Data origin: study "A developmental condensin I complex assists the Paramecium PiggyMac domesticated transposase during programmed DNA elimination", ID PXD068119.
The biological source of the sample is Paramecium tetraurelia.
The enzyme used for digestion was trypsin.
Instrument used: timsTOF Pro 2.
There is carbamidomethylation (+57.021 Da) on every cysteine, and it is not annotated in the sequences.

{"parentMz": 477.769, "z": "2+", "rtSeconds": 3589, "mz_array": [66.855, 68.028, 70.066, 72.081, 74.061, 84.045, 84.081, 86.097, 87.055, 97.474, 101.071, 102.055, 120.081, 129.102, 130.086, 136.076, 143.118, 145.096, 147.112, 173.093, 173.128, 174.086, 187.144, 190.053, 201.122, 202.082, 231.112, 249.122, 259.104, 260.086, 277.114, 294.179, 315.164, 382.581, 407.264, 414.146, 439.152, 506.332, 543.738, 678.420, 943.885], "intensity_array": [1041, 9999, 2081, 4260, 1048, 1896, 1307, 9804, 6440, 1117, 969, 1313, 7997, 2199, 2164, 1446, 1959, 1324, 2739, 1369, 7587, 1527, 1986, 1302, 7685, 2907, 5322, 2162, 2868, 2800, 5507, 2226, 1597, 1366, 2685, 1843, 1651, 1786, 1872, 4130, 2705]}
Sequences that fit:
  EFATVLFK, probability 0.99
Modifications: none; Molecular formula: C47H71N9O12; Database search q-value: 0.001; Precursor neutral mass: 953.523 Da; Residues whose order the peaks leave open: E1-F2, A3-T4
Peaks accounted for: 72.081 imm(V), 74.061 imm(T), 84.045 imm(E-H2O), 84.081 imm(K-NH3), 86.097 imm(L/I), 102.055 a1, 120.081 imm(F), 129.102 y1-H2O, 130.086 y1-NH3, 147.112 y1, 249.122 a2, 259.104 b2-H2O, 277.114 b2, 294.179 y2, 407.264 y3, 506.332 y4, 678.420 y6